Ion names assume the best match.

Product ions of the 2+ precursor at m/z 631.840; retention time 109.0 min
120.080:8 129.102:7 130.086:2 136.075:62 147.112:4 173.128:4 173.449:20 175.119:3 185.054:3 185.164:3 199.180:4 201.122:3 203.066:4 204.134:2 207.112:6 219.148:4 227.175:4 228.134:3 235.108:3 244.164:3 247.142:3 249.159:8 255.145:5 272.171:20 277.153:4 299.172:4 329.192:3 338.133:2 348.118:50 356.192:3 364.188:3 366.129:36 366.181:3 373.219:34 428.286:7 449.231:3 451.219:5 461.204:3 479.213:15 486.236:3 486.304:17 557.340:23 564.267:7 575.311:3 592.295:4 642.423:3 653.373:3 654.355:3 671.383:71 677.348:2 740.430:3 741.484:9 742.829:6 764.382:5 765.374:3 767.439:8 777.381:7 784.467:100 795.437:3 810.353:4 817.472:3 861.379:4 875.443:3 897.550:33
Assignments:
* 136.075 = imm. Y
* 175.119 = y1
* 185.054 = b2-18
* 199.180 = internal IL-28
* 203.066 = b2
* 227.175 = internal IL
* 228.134 = internal LN
* 249.159 = internal YI-28
* 255.145 = y2-17
* 272.171 = y2
* 277.153 = internal YI
* 299.172 = internal LNA
* 338.133 = a3
* 348.118 = b3-18
* 356.192 = y3-17
* 364.188 = internal SYI
* 366.129 = b3
* 373.219 = y3
* 451.219 = a4
* 461.204 = b4-18
* 479.213 = b4
* 486.304 = y4
* 557.340 = y5
* 592.295 = b5
* 653.373 = y6-18
* 654.355 = y6-17
* 671.383 = y6
* 767.439 = y7-17
* 777.381 = b7
* 784.467 = y7
* 897.550 = y8
Best hit: DSYILNAITPR 0.50; DSYIINAITPR 0.50
Leucine and isoleucine cannot be told apart here.
Measured neutral mass: 1261.665 Da

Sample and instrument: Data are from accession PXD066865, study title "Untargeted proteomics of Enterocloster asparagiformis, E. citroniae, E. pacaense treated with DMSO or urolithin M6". The sample: material: cell lysate; treatment: vehicle (DMSO); time: 4 h. Enzymatic digestion was performed using trypsin. The instrument in this experiment was Orbitrap Fusion.